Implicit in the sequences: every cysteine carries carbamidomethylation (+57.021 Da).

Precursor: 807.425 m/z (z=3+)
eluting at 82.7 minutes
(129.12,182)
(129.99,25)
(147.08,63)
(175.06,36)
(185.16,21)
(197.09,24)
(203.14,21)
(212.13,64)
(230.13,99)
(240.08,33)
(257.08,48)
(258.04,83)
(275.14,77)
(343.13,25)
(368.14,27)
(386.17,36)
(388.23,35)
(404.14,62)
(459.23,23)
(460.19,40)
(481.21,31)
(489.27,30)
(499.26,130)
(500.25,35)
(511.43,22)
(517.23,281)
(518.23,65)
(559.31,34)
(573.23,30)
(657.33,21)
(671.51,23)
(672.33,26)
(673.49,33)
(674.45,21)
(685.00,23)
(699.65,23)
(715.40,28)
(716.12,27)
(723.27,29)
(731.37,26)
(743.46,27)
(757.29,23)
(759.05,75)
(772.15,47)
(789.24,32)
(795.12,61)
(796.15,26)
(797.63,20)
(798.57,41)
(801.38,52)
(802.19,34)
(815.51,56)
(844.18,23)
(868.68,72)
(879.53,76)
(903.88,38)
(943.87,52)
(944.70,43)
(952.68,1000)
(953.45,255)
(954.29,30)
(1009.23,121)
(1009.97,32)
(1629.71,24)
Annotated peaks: 129.12 y1-H2O, 175.06 b2, 230.13 y4(2+), 257.08 y2-H2O, 258.04 b3-H2O or y2-NH3, 275.14 y2, 386.17 b4-H2O, 388.23 y3, 404.14 b4, 459.23 y4, 460.19 b9(2+), 499.26 b5-H2O, 517.23 b5, 518.23 b5+i, 573.23 y5, 673.49 y11(2+), 868.68 y15(2+), 903.88 y16(2+), 952.68 y17(2+), 1009.23 y18(2+)
Candidate: SSTKLPAFSGVIMNREENAIQK
How sure: 99%
Modifications: none
Chemical formula: C104H174N30O34S
Matched intensity: 59%
Cleavages seen: 11 of 21
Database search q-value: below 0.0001
Protein: SPOC domain-containing protein 1 (Spocd1, B1ASB6)
Location: 624-645
Protein's organism: Mus musculus
Observed mass: 2419.253 Da
Order not fixed by the main ion series: T3-K4, F8-S9, G10-V11, I12-E17, Q21-K22

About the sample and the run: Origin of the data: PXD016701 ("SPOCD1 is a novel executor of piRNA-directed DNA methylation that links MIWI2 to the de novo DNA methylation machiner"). In terms of species, the sample is from Mus musculus. The enzyme used for digestion was trypsin. Instrument = Orbitrap Fusion Lumos; fragmentation = HCD. Expect fragment mass errors of up to 0.5 m/z.